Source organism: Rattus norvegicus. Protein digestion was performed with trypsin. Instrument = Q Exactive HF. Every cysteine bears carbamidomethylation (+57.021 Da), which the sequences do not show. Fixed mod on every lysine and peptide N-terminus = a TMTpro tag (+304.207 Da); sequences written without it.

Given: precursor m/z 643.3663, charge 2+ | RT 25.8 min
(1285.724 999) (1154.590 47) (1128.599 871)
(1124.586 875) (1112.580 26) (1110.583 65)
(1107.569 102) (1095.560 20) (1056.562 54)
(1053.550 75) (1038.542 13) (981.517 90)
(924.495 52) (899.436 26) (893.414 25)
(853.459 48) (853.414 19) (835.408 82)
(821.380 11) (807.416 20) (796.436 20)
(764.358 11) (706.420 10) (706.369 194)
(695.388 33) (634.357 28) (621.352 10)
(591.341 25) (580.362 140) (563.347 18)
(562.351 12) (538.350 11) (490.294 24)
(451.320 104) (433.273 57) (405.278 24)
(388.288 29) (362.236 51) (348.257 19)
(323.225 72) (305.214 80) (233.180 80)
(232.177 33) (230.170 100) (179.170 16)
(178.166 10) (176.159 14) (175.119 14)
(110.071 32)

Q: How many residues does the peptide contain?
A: 7 residues long.

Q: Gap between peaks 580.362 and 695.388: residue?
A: Gap 115.026: aspartate (D), residue mass 115.027.

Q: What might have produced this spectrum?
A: GAGTDEK, high

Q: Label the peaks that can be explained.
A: 305.214 is tag ion | 362.236 is b1 | 405.278 is a2 | 433.273 is b2 | 451.320 is y1 | 490.294 is b3 | 562.351 is y2-H2O | 563.347 is a4 | 580.362 is y2 | 591.341 is b4 | 634.357 is precursor-H2O^2 | 695.388 is y3 | 706.369 is b5 | 796.436 is y4 | 807.416 is a6 | 835.408 is b6 | 853.459 is y5 | 924.495 is y6 | 1285.724 is precursor